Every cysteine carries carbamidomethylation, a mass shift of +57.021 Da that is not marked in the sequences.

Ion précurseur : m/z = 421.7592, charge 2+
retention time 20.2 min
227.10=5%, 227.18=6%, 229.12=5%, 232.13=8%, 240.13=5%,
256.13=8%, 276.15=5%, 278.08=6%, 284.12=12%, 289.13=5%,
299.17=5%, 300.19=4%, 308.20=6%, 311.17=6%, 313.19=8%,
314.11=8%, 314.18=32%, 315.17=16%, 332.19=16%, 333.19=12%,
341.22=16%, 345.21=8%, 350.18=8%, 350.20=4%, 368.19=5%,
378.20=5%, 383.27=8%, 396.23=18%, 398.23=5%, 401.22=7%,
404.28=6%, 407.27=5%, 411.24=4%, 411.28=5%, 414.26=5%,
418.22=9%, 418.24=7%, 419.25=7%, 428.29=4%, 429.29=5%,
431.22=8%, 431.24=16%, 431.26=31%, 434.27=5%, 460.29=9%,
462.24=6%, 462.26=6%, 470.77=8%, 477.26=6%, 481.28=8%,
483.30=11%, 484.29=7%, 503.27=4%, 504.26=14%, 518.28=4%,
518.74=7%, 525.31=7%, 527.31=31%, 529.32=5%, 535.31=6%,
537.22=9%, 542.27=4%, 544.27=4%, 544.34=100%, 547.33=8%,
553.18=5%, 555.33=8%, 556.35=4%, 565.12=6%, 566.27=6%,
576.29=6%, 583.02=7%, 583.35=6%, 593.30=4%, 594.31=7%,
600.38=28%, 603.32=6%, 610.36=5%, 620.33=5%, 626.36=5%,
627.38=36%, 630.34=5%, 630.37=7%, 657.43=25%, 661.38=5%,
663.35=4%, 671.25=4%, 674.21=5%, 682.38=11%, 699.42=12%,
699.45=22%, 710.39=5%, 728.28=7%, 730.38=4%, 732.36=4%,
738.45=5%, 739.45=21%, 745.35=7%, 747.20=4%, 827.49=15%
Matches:
1) NALLVQGK, probability 98%
Elemental formula: C37H67N11O11 | Error: +2.0 ppm | Share of listed intensity explained: 27% | Bond coverage: 4 of 7 | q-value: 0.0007 | Protein match: NADP-dependent malic enzyme (CCNA_02704, A0A0H3CCV7) | Measured neutral mass: 841.504 Da | Residues whose order the peaks leave open: N1-A2, Q6-K8
Annotated peaks: 332.19 [y3], 431.26 [y4], 544.34 [y5], 657.43 [y6], 299.17 [b3], 314.18 [y3-H2O], 315.17 [y3-NH3], 527.31 [y5-NH3]

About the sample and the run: The sample was taken from Caulobacter vibrioides NA1000. Sample conditions: strain: NA1000; medium: PYE. Protease for the digest: trypsin. Instrument: timsTOF Pro.